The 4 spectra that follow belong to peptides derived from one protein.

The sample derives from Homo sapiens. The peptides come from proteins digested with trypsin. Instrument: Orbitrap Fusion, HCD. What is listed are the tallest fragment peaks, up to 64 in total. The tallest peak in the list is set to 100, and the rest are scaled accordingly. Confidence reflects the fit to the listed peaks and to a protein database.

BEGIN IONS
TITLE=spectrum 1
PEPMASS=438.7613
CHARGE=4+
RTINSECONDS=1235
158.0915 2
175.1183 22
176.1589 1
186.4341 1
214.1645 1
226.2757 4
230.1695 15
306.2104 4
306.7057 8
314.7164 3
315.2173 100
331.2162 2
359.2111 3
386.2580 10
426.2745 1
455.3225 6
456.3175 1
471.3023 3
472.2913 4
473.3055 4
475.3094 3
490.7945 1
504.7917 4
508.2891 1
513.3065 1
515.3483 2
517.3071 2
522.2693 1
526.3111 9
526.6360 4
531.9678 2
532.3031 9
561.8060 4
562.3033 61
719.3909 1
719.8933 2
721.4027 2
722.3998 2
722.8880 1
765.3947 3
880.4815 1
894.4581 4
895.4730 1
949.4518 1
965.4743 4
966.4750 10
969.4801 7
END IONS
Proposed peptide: [TMT6plex]-EYK[TMT6plex]EDPK[TMT6plex]R
Probability correct: 95%
What each peak is:
ion	m/z
y1-17	158.0915
y1	175.1183
intact tag	230.1695
y3-17^2+	306.7057
y3^2+	315.2173
a1	331.2162
b1	359.2111
b4^2+	504.7917
y2-17	515.3483
b2	522.2693
b7^3+	526.6360
b5^2+	562.3033
internal-YK[TMT6plex]ED	765.3947

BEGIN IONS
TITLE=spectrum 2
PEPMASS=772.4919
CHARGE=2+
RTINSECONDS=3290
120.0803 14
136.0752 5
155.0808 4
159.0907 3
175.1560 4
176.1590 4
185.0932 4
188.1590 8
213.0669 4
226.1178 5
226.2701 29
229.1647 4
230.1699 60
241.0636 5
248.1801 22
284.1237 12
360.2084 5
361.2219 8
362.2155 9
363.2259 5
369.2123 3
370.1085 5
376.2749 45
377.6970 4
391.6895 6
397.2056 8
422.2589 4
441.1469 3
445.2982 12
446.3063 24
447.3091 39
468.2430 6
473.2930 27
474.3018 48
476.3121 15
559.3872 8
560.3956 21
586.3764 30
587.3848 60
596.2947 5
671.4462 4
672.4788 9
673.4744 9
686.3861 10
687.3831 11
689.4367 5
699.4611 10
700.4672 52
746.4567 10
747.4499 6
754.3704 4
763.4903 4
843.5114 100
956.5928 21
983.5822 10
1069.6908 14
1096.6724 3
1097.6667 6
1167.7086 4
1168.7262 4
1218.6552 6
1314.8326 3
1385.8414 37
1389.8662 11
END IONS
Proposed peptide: [TMT6plex]-NK[TMT6plex]PGEIAK[TMT6plex]
Probability correct: 99%
What each peak is:
ion	m/z
intact tag	230.1699
internal-PGE	284.1237
y1	376.2749
internal-PGEI	397.2056
y6^2+	422.2589
y2	447.3091
internal-PGEIA	468.2430
y3	560.3956
a2	673.4744
y4	689.4367
y5	746.4567
precursor-18^2+	763.4903
y6	843.5114
b6	1097.6667

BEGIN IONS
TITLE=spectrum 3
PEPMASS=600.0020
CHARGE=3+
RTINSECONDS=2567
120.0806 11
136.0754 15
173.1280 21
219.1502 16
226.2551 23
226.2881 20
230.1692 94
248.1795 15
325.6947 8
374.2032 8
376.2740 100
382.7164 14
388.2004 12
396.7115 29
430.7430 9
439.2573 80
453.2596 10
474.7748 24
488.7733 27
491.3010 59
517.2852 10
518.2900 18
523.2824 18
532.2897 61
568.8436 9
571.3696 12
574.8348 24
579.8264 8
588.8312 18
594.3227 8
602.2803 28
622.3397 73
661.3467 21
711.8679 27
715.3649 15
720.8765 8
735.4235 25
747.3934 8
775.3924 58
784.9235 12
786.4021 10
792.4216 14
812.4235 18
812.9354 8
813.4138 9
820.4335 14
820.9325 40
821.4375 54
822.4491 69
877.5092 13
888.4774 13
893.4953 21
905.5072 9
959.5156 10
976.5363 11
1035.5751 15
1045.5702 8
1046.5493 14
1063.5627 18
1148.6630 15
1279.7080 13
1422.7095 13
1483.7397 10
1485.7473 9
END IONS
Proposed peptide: [TMT6plex]-YRENIASLMDK[TMT6plex]
Probability correct: 99%
What each peak is:
ion	m/z
Imm-Y	136.0754
intact tag	230.1692
y1	376.2740
b4-17^2+	388.2004
b4^2+	396.7115
b5^2+	453.2596
b6^2+	488.7733
y2	491.3010
b7-18^2+	523.2824
b7^2+	532.2897
b8-18^2+	579.8264
b8^2+	588.8312
precursor-17^3+	594.3227
y3	622.3397
b3-17	661.3467
b10^2+	711.8679
y4	735.4235
b4-17	775.3924
b4	792.4216
y5	822.4491
a5	877.5092
b5-17	888.4774
y6	893.4953
b5	905.5072
b6-17	959.5156
b6	976.5363
a7	1035.5751
b7-18	1045.5702
b7-17	1046.5493
b7	1063.5627
b10	1422.7095

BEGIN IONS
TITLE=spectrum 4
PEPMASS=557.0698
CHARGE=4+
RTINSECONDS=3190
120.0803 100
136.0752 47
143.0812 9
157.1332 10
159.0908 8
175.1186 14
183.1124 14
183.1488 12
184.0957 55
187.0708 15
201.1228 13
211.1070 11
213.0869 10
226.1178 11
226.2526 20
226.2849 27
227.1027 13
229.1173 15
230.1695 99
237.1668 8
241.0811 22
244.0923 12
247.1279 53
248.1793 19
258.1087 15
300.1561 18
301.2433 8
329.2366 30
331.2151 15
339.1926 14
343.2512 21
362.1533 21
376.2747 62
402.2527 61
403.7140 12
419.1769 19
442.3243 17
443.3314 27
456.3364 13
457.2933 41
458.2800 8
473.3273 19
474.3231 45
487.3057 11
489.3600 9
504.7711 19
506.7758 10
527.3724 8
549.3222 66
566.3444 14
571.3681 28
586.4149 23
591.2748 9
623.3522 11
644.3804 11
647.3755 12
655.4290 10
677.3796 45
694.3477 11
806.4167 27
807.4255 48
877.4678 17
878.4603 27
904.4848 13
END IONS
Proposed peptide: [TMT6plex]-LLDYTEK[TMT6plex]PLYENLR
Probability correct: 99%
What each peak is:
ion	m/z
Imm-Y	136.0752
y1	175.1186
intact tag	230.1695
b1	343.2512
y3	402.2527
b2	456.3364
b3	571.3681
y5	694.3477
y6	807.4255
y7	904.4848

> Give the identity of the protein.
Serine/threonine-protein kinase VRK1 (VRK1, Q99986).

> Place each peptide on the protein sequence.
EYKEDPKR (212-219), YRENIASLMDK (278-288), NKPGEIAK (294-301), LLDYTEKPLYENLR (308-321).

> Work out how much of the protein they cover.
41 of 396 residues covered (10%).